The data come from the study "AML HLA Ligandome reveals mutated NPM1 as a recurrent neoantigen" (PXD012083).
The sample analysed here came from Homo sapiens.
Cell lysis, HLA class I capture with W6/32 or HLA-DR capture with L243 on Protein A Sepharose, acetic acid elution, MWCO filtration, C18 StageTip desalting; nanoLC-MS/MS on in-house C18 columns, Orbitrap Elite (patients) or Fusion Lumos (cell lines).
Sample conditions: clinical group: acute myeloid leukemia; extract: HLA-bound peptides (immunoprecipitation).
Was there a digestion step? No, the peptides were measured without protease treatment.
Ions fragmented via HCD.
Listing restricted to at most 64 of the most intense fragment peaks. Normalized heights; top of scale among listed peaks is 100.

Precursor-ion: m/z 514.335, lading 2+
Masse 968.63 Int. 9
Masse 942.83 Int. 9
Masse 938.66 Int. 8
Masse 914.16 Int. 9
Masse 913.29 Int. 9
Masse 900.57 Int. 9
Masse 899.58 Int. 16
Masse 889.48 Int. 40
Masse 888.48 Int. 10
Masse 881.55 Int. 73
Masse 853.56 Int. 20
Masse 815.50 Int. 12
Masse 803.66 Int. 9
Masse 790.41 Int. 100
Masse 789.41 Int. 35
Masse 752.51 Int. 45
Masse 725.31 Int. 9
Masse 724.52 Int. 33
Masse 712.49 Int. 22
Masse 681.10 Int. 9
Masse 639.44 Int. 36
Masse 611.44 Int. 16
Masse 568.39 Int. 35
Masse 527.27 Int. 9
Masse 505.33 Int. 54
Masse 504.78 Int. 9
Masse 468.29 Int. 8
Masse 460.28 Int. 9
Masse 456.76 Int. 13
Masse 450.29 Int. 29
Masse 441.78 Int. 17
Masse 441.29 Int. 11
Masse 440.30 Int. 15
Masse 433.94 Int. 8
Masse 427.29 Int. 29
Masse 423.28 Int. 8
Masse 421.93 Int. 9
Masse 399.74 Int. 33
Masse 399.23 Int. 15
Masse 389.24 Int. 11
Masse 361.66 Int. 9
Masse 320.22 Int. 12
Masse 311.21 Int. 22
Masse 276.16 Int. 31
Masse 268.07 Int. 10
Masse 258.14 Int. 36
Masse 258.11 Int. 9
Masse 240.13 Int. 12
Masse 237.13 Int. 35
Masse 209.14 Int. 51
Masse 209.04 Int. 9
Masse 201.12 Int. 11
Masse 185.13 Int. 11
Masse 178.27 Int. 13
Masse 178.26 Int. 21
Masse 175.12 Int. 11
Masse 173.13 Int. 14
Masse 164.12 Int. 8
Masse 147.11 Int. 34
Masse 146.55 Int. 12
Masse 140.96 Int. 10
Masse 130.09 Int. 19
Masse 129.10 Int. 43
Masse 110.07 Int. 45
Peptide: RVIAKALEK (high, 99%)
Mods: none | Molecular formula: C46H86N14O12 | Intensity explained: 43% | Cleavages seen: 5 of 8 | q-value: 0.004 | From protein: Ran GTPase-activating protein 1 (RANGAP1, P46060) | Taxon: Homo sapiens
Fragment matches:
- y1, 147.11
- y2, 276.16
- y3, 389.24
- y4, 460.28
- b4, 440.30
- b5, 568.39
- b6, 639.44
- b6^2, 320.22
- b7, 752.51
- b8, 881.55
- b8^2, 441.29
- y1-H2O, 129.10
- y1-NH3, 130.09
- y2-H2O, 258.14
- y8-H2O, 853.56
- y8-H2O^2, 427.29
- b6-H2O^2, 311.21
- a6, 611.44
- a7, 724.52
- parent-H2O^2, 505.33